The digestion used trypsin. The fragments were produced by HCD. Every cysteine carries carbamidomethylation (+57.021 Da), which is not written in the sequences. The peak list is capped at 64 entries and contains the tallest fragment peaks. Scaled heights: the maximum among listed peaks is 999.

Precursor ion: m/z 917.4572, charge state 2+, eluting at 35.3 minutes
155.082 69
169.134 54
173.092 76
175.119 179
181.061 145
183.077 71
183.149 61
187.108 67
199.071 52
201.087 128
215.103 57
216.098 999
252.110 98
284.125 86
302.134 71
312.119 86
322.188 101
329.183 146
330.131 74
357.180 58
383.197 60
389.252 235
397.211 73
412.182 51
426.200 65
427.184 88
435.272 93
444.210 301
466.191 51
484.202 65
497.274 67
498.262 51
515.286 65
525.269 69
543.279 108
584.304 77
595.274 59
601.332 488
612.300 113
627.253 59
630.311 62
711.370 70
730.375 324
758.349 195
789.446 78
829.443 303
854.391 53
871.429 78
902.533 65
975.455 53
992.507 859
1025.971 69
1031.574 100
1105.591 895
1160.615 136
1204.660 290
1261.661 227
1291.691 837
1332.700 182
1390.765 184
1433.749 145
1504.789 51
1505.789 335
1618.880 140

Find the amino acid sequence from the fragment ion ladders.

In neutral form, the 2+ precursor at m/z 917.4572 has a mass of 1832.900 Da.

y ions, from the C-terminus, starting at water plus a proton (19.018):
y1 175.119: +156.101 = R
y2 322.188: +147.069 = F
y3 435.272: +113.084 = L/I
y4 789.446: +354.174 = K(+226.08)
y5 902.533: +113.087 = L/I
y6 1031.574: +129.041 = E
y7 1160.615: +129.041 = E
y8 1261.661: +101.046 = T
y9 1332.700: +71.039 = A
y10 1433.749: +101.049 = T
y11 1504.789: +71.040 = A
Whole peptide (MH+) minus the last y ion: 329.12 = a gap that this step does not resolve

b series read N-terminus first; origin at a proton (1.007):
b2 201.087: +200.080 = a gap consistent with A + E
b3 330.131: +129.044 = E

From these steps alone: {200.080}EATATEELK(+226.08)LFR. Each L may be isoleucine.

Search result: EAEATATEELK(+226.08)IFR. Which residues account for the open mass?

200.080 = EA (calculated 200.080)
Total: 1832.898 Da calculated, 1832.900 Da from the precursor.

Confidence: 0.90
What each peak is: 175.119 -> y1, 322.188 -> y2, 435.272 -> y3, 789.446 -> y4, 902.533 -> y5, 1031.574 -> y6, 1160.615 -> y7, 1261.661 -> y8, 1332.700 -> y9, 1433.749 -> y10, 1504.789 -> y11, 201.087 -> b2, 330.131 -> b3, 183.077 -> b2-H2O, 312.119 -> b3-H2O, 484.202 -> b5-H2O, 173.092 -> a2, 302.134 -> a3